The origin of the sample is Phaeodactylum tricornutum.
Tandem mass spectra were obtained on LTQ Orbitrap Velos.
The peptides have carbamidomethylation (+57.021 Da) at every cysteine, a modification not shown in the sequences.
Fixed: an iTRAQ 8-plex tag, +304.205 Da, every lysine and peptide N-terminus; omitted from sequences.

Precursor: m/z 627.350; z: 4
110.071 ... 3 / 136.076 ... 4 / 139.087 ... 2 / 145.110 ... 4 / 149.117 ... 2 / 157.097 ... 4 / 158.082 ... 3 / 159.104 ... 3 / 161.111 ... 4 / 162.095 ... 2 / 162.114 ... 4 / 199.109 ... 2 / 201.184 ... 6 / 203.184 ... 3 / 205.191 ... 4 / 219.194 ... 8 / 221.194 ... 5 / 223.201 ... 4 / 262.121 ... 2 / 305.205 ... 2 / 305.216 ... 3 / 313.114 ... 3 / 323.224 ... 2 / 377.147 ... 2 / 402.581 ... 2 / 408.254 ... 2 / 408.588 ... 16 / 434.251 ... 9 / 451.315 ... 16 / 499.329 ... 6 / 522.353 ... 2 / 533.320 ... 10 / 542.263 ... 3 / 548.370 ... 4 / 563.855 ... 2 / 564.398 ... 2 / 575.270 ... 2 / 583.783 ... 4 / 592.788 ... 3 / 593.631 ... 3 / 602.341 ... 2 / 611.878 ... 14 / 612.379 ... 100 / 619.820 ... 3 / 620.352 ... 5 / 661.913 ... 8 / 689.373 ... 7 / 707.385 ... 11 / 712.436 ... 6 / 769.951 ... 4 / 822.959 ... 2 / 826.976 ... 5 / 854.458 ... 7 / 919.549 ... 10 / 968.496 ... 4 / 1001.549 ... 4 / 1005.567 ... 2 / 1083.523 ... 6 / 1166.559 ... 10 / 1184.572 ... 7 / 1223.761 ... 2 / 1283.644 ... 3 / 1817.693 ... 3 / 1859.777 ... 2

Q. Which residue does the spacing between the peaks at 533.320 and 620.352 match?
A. Observed 87.032, residue mass 87.032, matched to serine (S).

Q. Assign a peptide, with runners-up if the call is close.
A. EVSSFNDTVPENKK, probability 0.99

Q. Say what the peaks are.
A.
m/z 262.121: internal FN
m/z 305.216: tag ion
m/z 377.147: internal FND
m/z 408.588: y5+++
m/z 434.251: b1
m/z 451.315: y1
m/z 499.329: y3++
m/z 533.320: b2
m/z 563.855: y4++
m/z 602.341: b3-H2O
m/z 612.379: y5++
m/z 620.352: b3
m/z 661.913: y6++
m/z 689.373: b4-H2O
m/z 707.385: b4
m/z 712.436: y7++
m/z 769.951: y8++
m/z 826.976: y9++
m/z 854.458: b5
m/z 968.496: b6
m/z 1083.523: b7
m/z 1166.559: b8-H2O
m/z 1184.572: b8
m/z 1223.761: y5
m/z 1283.644: b9

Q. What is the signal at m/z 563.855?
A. m/z 563.855 = y4++; the last 4 residues (ENKK), charge 2+.

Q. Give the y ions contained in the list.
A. y1, y3, y4, y5, y6, y7, y8 and y9.

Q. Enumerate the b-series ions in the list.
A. b1, b2, b3, b4, b5, b6, b7, b8 and b9.